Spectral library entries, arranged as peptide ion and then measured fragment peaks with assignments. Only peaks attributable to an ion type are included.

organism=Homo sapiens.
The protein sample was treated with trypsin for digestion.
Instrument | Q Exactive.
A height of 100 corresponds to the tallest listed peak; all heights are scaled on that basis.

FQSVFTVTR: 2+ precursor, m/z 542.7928
84.045 5 imm Q-NH3
101.071 6 imm Q
120.081 100 imm F
169.097 3 int SV-H2O
173.128 7 int TV-CO
175.119 11 y1
187.108 2 int SV
201.123 7 int TV
248.139 2 a2
259.107 12 b2-NH3
259.140 3 y2-NH3
276.134 22 b2
276.165 4 y2
345.155 8 b3-H2O
363.165 5 b3
375.236 3 y3
435.224 2 int SVFT
460.253 6 y8-H2O^2
476.282 10 y4
606.324 2 y5-NH3
623.354 23 y5
722.420 12 y6
791.438 3 y7-H2O
809.450 71 y7
920.483 8 y8-NH3
937.509 3 y8
Reliability: 0.99

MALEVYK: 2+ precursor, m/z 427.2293
72.082 34 imm V
84.045 10 imm E-H2O
84.081 22 imm K-NH3
86.097 100 imm L/I
102.056 8 imm E
104.053 91 imm M
129.102 37 y1-H2O
130.086 15 y1-NH3
136.076 26 imm Y
147.113 38 y1
157.134 9 int AL-CO
175.090 41 a2
185.129 13 int AL
203.085 25 b2
215.140 6 int LE-CO
243.133 13 int LE
292.167 6 y2-H2O
310.176 48 y2
314.171 19 int ALE
342.203 9 int LEV
409.246 16 y3
413.239 9 int ALEV
520.279 5 y4-H2O
538.286 12 y4
651.372 22 y5
722.409 26 y6
Reliability: 0.99